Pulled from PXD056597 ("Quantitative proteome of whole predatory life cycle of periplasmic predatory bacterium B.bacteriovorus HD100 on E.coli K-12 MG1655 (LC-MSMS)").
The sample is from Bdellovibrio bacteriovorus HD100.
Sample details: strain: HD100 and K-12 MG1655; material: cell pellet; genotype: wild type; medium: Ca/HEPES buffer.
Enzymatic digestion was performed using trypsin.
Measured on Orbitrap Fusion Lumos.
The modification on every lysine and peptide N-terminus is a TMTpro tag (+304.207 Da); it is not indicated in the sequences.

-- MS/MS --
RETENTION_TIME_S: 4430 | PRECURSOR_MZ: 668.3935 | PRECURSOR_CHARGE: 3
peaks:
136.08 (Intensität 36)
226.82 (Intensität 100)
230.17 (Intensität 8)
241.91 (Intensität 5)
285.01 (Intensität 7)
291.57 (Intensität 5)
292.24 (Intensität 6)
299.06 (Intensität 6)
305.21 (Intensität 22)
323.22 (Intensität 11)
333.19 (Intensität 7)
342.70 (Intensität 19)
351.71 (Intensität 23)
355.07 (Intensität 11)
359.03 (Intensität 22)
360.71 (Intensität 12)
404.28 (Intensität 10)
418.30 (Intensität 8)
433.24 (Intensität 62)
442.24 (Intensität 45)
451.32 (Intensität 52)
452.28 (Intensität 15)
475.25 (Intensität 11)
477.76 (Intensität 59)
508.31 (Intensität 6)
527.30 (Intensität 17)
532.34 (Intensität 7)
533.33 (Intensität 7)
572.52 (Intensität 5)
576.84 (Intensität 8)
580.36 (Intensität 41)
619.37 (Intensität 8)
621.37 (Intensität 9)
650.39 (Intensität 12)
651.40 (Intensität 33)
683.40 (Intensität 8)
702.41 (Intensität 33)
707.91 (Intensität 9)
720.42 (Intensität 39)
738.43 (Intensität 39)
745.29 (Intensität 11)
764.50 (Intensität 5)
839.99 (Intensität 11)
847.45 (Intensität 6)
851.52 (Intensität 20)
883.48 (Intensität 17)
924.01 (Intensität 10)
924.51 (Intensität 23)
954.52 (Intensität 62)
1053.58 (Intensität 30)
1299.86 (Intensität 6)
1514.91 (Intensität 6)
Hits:
#1 VQSTYAVVLSAEK | very high, 99%
Formula: C78[13C]14H153N17[15N]4O27
Calculated monoisotopic mass: 2002.1596 Da
Matched intensity: 50%
Backbone bonds with an ion: 12 of 12
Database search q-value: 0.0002
Protein's organism: Bdellovibrio bacteriovorus
Precursor neutral mass: 2002.159 Da
Order taken from the database: none
Assigned peaks: 451.32 y1; 580.36 y2; 651.40 y3; 738.43 y4; 851.52 y5; 404.28 b1; 532.34 b2; 619.37 b3; 720.42 b4; 883.48 b5; 954.52 b6; 1053.58 b7; 360.71 y4-18^2; 702.41 b4-18; 433.24 int. YAVV; 136.08 Imm-Y; 305.21 intact tag